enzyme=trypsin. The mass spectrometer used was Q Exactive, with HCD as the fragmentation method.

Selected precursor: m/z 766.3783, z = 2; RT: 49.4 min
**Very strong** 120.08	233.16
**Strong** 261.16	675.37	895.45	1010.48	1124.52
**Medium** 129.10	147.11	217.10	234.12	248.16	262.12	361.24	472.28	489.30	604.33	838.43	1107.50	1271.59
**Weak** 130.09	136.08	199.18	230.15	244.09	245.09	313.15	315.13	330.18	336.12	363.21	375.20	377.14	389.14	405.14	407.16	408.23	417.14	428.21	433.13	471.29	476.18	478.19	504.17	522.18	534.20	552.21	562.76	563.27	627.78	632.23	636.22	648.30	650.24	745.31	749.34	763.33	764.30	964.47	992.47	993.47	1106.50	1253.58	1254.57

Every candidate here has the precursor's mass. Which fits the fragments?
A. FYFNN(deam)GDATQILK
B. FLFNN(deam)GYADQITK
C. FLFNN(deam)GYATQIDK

The peptide is FLFNN(deam)GYADQITK (B).

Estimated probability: 0.99
Annotated peaks: 147.11 y1, 248.16 y2, 361.24 y3, 489.30 y4, 604.33 y5, 675.37 y6, 838.43 y7, 895.45 y8, 1010.48 y9, 1124.52 y10, 562.76 y10^2, 1271.59 y11, 261.16 b2, 408.23 b3, 129.10 y1-H2O, 130.09 y1-NH3, 230.15 y2-H2O, 471.29 y4-H2O, 472.28 y4-NH3, 992.47 y9-H2O, 1106.50 y10-H2O, 1107.50 y10-NH3, 1253.58 y11-H2O, 1254.57 y11-NH3, 627.78 y11-NH3^2, 233.16 a2, 234.12 int. FN-CO, 244.09 int. DQ, 262.12 int. FN, 315.13 int. ADQ, 336.12 int. N(deam)GY, 375.20 int. LFN, 377.14 int. FNN(deam), 407.16 int. N(deam)GYA, 428.21 int. ADQI, 478.19 int. YADQ, 120.08 Imm-F, 136.08 Imm-Y, 993.47 y9-H2O 13C